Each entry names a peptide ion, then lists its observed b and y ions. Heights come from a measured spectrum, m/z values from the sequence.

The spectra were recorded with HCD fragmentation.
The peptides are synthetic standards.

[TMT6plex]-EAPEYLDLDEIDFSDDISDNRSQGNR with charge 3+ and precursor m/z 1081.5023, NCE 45
x=175.12 | rel=28 | label=y1
x=289.16 | rel=4 | label=y2
x=346.18 | rel=11 | label=y3
x=359.21 | rel=100 | label=b1
x=416.21 | rel=41 | label=y7++
x=430.25 | rel=64 | label=b2
x=473.73 | rel=2 | label=y8++
x=474.24 | rel=8 | label=y4
x=517.24 | rel=2 | label=y9++
x=527.30 | rel=7 | label=b3
x=561.27 | rel=29 | label=y5
x=573.78 | rel=17 | label=y10++
x=631.30 | rel=10 | label=y11++
x=656.35 | rel=74 | label=b4
x=732.33 | rel=1 | label=y13++
x=805.86 | rel=5 | label=y14++
x=819.41 | rel=41 | label=b5
x=831.42 | rel=4 | label=y7
x=932.49 | rel=8 | label=b6
x=1033.48 | rel=1 | label=y9
x=1047.52 | rel=30 | label=b7
x=1160.60 | rel=2 | label=b8
x=1275.63 | rel=7 | label=b9
x=1404.67 | rel=3 | label=b10

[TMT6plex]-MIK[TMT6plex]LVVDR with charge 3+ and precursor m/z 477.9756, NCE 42
x=175.12 | rel=100 | label=y1
x=290.15 | rel=5 | label=y2
x=361.21 | rel=22 | label=b1
x=389.21 | rel=7 | label=y3
x=416.28 | rel=39 | label=b3++
x=472.82 | rel=43 | label=b4++
x=474.29 | rel=11 | label=b2
x=479.82 | rel=6 | label=y6++
x=488.28 | rel=6 | label=y4
x=522.36 | rel=23 | label=b5++
x=536.36 | rel=7 | label=y7++
x=571.89 | rel=7 | label=b6++
x=601.37 | rel=6 | label=y5
x=629.40 | rel=18 | label=b7++

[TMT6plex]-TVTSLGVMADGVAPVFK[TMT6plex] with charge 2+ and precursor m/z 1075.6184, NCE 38
x=331.22 | rel=38 | label=b1
x=376.28 | rel=45 | label=y1
x=430.29 | rel=36 | label=b2
x=523.34 | rel=57 | label=y2
x=531.33 | rel=33 | label=b3
x=618.37 | rel=42 | label=b4
x=622.41 | rel=4 | label=y3
x=719.47 | rel=100 | label=y4
x=731.45 | rel=28 | label=b5
x=788.47 | rel=55 | label=b6
x=790.50 | rel=41 | label=y5
x=887.54 | rel=45 | label=b7
x=889.57 | rel=4 | label=y6
x=946.59 | rel=36 | label=y7
x=1018.58 | rel=17 | label=b8
x=1061.62 | rel=8 | label=y8
x=1089.62 | rel=8 | label=b9
x=1132.66 | rel=8 | label=y9
x=1204.64 | rel=23 | label=b10
x=1261.67 | rel=20 | label=b11
x=1263.70 | rel=10 | label=y10
x=1360.73 | rel=11 | label=b12
x=1362.77 | rel=2 | label=y11
x=1419.79 | rel=8 | label=y12
x=1431.77 | rel=12 | label=b13

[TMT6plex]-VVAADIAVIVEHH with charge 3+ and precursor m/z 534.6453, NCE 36
x=156.08 | rel=55 | label=y1
x=293.14 | rel=13 | label=y2
x=317.67 | rel=3 | label=y5++
x=329.24 | rel=5 | label=b1
x=367.20 | rel=1 | label=y6++
x=422.18 | rel=9 | label=y3
x=428.31 | rel=9 | label=b2
x=499.34 | rel=13 | label=b3
x=521.25 | rel=19 | label=y4
x=570.38 | rel=10 | label=b4
x=634.33 | rel=21 | label=y5
x=685.41 | rel=100 | label=b5
x=733.40 | rel=12 | label=y6
x=798.49 | rel=16 | label=b6
x=804.44 | rel=7 | label=y7
x=869.53 | rel=20 | label=b7
x=968.60 | rel=4 | label=b8

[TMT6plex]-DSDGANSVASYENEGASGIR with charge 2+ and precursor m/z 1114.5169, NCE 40
x=175.12 | rel=42 | label=y1
x=288.20 | rel=4 | label=y2
x=345.20 | rel=47 | label=b1
x=432.23 | rel=16 | label=b2
x=503.29 | rel=6 | label=y5
x=547.26 | rel=100 | label=b3
x=548.26 | rel=9 | label=y10++
x=560.32 | rel=52 | label=y6
x=604.28 | rel=29 | label=b4
x=675.31 | rel=27 | label=b5
x=689.36 | rel=6 | label=y7
x=789.36 | rel=34 | label=b6
x=803.40 | rel=31 | label=y8
x=876.39 | rel=46 | label=b7
x=932.44 | rel=11 | label=y9
x=975.46 | rel=23 | label=b8
x=1046.50 | rel=22 | label=b9
x=1095.51 | rel=15 | label=y10
x=1133.53 | rel=11 | label=b10
x=1182.54 | rel=21 | label=y11
x=1253.58 | rel=30 | label=y12
x=1296.59 | rel=4 | label=b11
x=1352.64 | rel=12 | label=y13
x=1425.63 | rel=5 | label=b12
x=1439.68 | rel=15 | label=y14
x=1539.68 | rel=2 | label=b13
x=1553.72 | rel=11 | label=y15
x=1624.76 | rel=4 | label=y16
x=1681.78 | rel=36 | label=y17
x=1796.78 | rel=3 | label=b16
x=1883.84 | rel=12 | label=y19

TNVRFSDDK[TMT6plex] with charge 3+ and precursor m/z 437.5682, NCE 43
x=216.10 | rel=21 | label=b2
x=246.15 | rel=2 | label=y2++
x=315.17 | rel=2 | label=b3
x=353.19 | rel=14 | label=b6++
x=376.28 | rel=100 | label=y1
x=471.27 | rel=8 | label=b4
x=491.30 | rel=49 | label=y2
x=498.77 | rel=9 | label=y6++
x=548.30 | rel=21 | label=y7++
x=605.32 | rel=24 | label=y8++
x=606.33 | rel=26 | label=y3
x=693.36 | rel=16 | label=y4
x=840.43 | rel=12 | label=y5

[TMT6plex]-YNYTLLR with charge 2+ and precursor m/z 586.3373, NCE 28
x=175.12 | rel=100 | label=y1
x=288.20 | rel=8 | label=y2
x=393.23 | rel=19 | label=b1
x=401.29 | rel=5 | label=y3
x=502.33 | rel=6 | label=y4
x=507.28 | rel=14 | label=b2
x=665.40 | rel=6 | label=y5
x=670.34 | rel=18 | label=b3
x=771.39 | rel=40 | label=b4
x=779.44 | rel=22 | label=y6
x=884.47 | rel=71 | label=b5
x=997.56 | rel=57 | label=b6

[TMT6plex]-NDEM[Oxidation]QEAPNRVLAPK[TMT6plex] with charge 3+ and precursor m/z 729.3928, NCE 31
x=237.17 | rel=1 | label=y2++
x=344.21 | rel=6 | label=b1
x=376.28 | rel=4 | label=y1
x=456.81 | rel=2 | label=y6++
x=459.24 | rel=25 | label=b2
x=473.33 | rel=34 | label=y2
x=544.37 | rel=12 | label=y3
x=562.36 | rel=9 | label=y8++
x=588.28 | rel=11 | label=b3
x=597.88 | rel=100 | label=y9++
x=657.45 | rel=13 | label=y4
x=662.40 | rel=4 | label=y10++
x=715.83 | rel=8 | label=b10++
x=726.43 | rel=6 | label=y11++
x=735.32 | rel=2 | label=b4
x=756.52 | rel=10 | label=y5
x=765.36 | rel=2 | label=b11++
x=799.95 | rel=5 | label=y12++
x=821.91 | rel=4 | label=b12++
x=857.42 | rel=7 | label=b13++
x=863.38 | rel=3 | label=b5
x=864.47 | rel=16 | label=y13++
x=905.95 | rel=1 | label=b14++
x=921.98 | rel=5 | label=y14++
x=992.42 | rel=23 | label=b6
x=1063.46 | rel=16 | label=b7
x=1123.71 | rel=1 | label=y8
x=1194.75 | rel=1 | label=y9

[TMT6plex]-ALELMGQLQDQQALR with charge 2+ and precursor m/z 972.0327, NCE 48
x=175.12 | rel=49 | label=y1
x=288.20 | rel=6 | label=y2
x=301.21 | rel=100 | label=b1
x=359.24 | rel=6 | label=y3
x=414.29 | rel=39 | label=b2
x=487.30 | rel=3 | label=y4
x=543.33 | rel=58 | label=b3
x=615.36 | rel=18 | label=y5
x=656.42 | rel=23 | label=b4
x=730.38 | rel=1 | label=y6
x=787.46 | rel=7 | label=b5
x=844.48 | rel=5 | label=b6
x=972.54 | rel=5 | label=b7

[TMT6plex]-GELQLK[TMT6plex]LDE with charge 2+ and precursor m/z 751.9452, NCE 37
x=287.19 | rel=15 | label=b1
x=416.23 | rel=55 | label=b2
x=529.32 | rel=30 | label=b3
x=564.36 | rel=65 | label=b6++
x=620.91 | rel=20 | label=b7++
x=657.38 | rel=70 | label=b4
x=678.42 | rel=100 | label=b8++
x=733.43 | rel=25 | label=y4
x=770.46 | rel=35 | label=b5
x=846.51 | rel=20 | label=y5
x=974.57 | rel=15 | label=y6
x=1087.66 | rel=15 | label=y7
x=1216.70 | rel=5 | label=y8

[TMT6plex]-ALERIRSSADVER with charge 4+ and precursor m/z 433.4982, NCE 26
x=175.12 | rel=37 | label=y1
x=202.12 | rel=3 | label=y3++
x=259.63 | rel=3 | label=y4++
x=295.15 | rel=2 | label=y5++
x=301.21 | rel=6 | label=b1
x=304.16 | rel=15 | label=y2
x=323.54 | rel=8 | label=b6+++
x=350.22 | rel=8 | label=b4++
x=352.56 | rel=6 | label=b7+++
x=381.57 | rel=5 | label=b8+++
x=396.89 | rel=34 | label=y10+++
x=403.23 | rel=31 | label=y3
x=405.25 | rel=3 | label=b9+++
x=414.29 | rel=6 | label=b2
x=443.59 | rel=100 | label=b10+++
x=476.61 | rel=11 | label=b11+++
x=516.78 | rel=9 | label=y9++
x=518.26 | rel=15 | label=y4
x=519.62 | rel=57 | label=b12+++
x=543.33 | rel=6 | label=b3
x=589.29 | rel=3 | label=y5
x=676.33 | rel=2 | label=y6

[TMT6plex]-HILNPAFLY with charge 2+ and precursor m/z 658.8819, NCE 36
x=182.08 | rel=5 | label=y1
x=295.17 | rel=8 | label=y2
x=354.22 | rel=100 | label=b4++
x=367.23 | rel=21 | label=b1
x=402.75 | rel=90 | label=b5++
x=438.27 | rel=17 | label=b6++
x=480.31 | rel=24 | label=b2
x=593.40 | rel=23 | label=b3
x=707.44 | rel=96 | label=b4
x=804.49 | rel=4 | label=b5
x=875.53 | rel=21 | label=b6
x=1022.60 | rel=7 | label=b7